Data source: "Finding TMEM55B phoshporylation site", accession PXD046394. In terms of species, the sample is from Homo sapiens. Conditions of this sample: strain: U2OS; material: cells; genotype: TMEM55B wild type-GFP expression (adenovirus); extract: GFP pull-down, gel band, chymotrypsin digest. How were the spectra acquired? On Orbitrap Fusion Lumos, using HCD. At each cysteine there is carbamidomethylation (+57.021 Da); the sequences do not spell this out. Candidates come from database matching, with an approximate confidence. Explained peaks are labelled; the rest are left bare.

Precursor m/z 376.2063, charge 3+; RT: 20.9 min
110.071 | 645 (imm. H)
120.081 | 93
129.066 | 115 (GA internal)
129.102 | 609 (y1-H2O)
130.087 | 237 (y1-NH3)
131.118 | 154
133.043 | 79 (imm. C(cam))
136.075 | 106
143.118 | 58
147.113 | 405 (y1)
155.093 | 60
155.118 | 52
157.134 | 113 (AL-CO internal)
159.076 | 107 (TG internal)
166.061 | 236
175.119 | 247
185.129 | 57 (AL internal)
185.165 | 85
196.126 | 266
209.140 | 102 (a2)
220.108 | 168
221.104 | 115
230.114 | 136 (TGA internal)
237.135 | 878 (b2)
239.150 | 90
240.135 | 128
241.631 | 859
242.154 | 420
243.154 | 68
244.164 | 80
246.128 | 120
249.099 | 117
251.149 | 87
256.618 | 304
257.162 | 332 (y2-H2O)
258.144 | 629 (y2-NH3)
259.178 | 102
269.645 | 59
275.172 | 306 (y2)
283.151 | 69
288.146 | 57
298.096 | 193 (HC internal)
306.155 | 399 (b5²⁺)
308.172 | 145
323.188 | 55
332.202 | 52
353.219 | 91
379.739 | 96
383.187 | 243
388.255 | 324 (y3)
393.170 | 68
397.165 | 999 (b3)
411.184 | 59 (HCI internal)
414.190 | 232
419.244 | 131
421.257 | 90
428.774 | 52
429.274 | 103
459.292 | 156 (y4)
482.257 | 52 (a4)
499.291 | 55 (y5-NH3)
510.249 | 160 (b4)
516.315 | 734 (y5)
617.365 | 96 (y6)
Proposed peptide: VHCITGALQK
Est. probability: 0.99
PTMs: only the fixed ones
Precursor mass error: +0.5 ppm
Matched intensity: 59%
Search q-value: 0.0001
Protein's organism: Homo sapiens
Stretches of unproven order: V1-H2